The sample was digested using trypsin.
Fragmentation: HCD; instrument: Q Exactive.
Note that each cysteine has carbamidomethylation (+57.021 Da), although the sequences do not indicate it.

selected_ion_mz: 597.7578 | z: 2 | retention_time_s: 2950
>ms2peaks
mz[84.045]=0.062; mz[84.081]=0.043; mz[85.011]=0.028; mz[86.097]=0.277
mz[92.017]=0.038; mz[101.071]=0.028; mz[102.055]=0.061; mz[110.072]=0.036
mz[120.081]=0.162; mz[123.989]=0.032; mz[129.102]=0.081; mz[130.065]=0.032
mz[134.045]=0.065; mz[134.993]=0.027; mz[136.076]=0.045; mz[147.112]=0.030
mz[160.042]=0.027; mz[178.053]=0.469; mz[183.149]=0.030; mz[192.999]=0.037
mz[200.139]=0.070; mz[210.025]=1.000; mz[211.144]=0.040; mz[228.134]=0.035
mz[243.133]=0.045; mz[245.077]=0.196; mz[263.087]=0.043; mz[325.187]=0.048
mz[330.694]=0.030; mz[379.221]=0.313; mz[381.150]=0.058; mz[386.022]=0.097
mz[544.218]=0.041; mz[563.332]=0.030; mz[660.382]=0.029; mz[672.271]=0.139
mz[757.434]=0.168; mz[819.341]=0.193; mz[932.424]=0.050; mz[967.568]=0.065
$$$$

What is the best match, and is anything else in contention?
DHQYQFLED [high]

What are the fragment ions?
imm. E-H2O 84.045, imm. L/I 86.097, imm. Q 101.071, imm. E 102.055, imm. H 110.072, imm. F 120.081, y1 134.045, imm. Y 136.076, y2-H2O 245.077, y2 263.087, b3 381.150, b4 544.218, b5 672.271, b6 819.341, b7 932.424

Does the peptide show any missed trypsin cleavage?
It has none.